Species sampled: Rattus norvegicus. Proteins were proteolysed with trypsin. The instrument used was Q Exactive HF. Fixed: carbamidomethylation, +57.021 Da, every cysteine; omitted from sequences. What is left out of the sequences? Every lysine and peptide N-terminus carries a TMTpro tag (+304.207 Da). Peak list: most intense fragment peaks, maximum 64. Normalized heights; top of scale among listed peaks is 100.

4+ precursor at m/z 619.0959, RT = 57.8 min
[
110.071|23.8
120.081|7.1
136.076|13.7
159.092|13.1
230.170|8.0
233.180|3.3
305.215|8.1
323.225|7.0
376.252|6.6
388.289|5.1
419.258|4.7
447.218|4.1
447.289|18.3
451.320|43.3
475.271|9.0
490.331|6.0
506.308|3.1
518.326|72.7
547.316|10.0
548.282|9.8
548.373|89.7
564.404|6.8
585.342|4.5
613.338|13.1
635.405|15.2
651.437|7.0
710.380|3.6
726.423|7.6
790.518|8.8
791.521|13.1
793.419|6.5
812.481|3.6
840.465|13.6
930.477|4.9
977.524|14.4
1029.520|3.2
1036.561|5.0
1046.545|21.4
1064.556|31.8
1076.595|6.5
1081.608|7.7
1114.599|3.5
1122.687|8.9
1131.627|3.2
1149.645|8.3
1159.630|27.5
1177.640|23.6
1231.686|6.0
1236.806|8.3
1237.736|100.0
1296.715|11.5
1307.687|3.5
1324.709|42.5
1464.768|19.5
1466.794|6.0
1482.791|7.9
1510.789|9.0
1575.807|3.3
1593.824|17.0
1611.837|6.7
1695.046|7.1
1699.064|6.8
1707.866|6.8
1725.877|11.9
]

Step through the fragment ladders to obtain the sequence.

Precursor (4+) at m/z 619.0959: neutral mass 2472.354 Da.

y ladder as read from the C-terminus, with water plus a proton (19.018) as the base:
y1 451.320: +432.302 = K(+304.21)
y2 548.373: +97.053 = P
y3 635.405: +87.032 = S
Subtracting the last y ion from MH+: 1837.96 = a gap, not read here

Series: b; read from: N-terminus; start: a proton (1.007):
b? 419.258: +418.251 = perhaps N, or G + G, after taking off the terminal +304.21
b? 613.338: +194.080 = possibly G + H
b? 726.423: +113.085 = L/I
b? 840.465: +114.042 = N
b? 977.524: +137.059 = H
b? 1064.556: +87.032 = S
b? 1177.640: +113.084 = L/I
b? 1324.709: +147.069 = F
b? 1510.789: +186.080 = W
b? 1611.837: +101.048 = T
b? 1725.877: +114.040 = N

Given the precursor mass, the b ion at 1725.877 and the y ion at 635.405 break bonds that are 113.09 apart: L/I

Putting the steps together: [gap 418.251][gap 194.080]LNHSLFWTNLSPK. This is not a full sequence. Read L as L or I.

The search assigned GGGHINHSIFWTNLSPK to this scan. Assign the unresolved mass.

(+304.21)-GG weighs 418.250, for the gap of 418.251.
GH weighs 194.080, for the gap of 194.080.
Calculated mass 2472.352 Da; observed 2472.354 Da.

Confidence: confident
Peak assignments: y1 = 451.320, y2 = 548.373, y3 = 635.405, b2 = 419.258, b4 = 613.338, b5 = 726.423, b6 = 840.465, b7 = 977.524, b8 = 1064.556, b9 = 1177.640, b10 = 1324.709, b11 = 1510.789, b12 = 1611.837, b13 = 1725.877, b8-H2O = 1046.545, b9-H2O = 1159.630, b10-NH3 = 1307.687, b12-H2O = 1593.824, b13-H2O = 1707.866, a4 = 585.342, a8 = 1036.561, a9 = 1149.645, a10 = 1296.715, a11 = 1482.791, immonium H = 110.071, immonium F = 120.081, immonium W = 159.092, cleaved tag = 305.215